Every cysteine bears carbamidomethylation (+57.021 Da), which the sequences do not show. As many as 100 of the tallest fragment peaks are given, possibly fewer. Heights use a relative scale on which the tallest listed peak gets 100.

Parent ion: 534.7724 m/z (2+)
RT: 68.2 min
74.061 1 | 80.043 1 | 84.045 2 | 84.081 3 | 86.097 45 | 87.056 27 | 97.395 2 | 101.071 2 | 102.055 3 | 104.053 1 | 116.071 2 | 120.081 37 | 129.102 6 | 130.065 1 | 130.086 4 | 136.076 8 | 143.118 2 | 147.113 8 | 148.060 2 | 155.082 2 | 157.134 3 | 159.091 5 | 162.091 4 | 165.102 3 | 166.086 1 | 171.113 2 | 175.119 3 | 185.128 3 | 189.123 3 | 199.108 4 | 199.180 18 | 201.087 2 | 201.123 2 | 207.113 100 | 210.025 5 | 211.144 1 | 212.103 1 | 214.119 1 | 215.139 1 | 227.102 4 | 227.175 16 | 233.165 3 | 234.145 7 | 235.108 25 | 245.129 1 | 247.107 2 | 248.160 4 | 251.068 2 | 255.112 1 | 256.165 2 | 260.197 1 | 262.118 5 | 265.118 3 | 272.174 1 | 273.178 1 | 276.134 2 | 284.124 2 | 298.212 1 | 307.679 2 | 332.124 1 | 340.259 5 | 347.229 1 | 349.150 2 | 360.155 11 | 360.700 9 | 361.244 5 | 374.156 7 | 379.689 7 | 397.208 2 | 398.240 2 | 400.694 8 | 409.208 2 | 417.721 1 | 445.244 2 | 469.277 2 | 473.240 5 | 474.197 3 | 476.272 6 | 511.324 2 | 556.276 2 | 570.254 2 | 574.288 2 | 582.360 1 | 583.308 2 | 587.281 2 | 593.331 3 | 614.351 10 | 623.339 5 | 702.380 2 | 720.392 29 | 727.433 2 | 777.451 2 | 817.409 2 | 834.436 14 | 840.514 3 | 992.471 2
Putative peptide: SFNPFDLTK [confident]
PTMs: none
Theoretical neutral mass: 1067.5288 Da
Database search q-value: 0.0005
Protein: Catalase (PLOB_00046201, A0ABN8PNA4)
Order not fixed by the main ion series: S1-F2
What each peak is:
207.113  a2
86.097  imm(L/I)
120.081  imm(F)
720.392  y6
87.056  imm(N)
235.108  b2
834.436  y7
360.155  PFD internal
360.700  y6++
147.113  y1
129.102  y1-H2O
476.272  y4
361.244  y3
473.240  PFDL internal
623.339  y5
262.118  FN internal
130.086  y1-NH3
248.160  y2
84.081  imm(K-NH3)
474.197  NPFD internal
817.409  y7-NH3
574.288  PFDLT internal
702.380  y6-H2O
349.150  b3
409.208  y7-NH3++
215.139  LT internal
74.061  imm(T)
417.721  y7++
332.124  b3-NH3
212.103  NP internal
245.129  PF internal

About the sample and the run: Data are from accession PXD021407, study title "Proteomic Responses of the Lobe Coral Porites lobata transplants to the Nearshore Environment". The sample under study is from Porites lobata. Experimental condition: material: coral fragment; extract: host S9 post-mitochondrial protein fraction, tryptic digest. Enzymatic digestion was performed using trypsin. Fragment spectra were generated by HCD and measured on Q Exactive.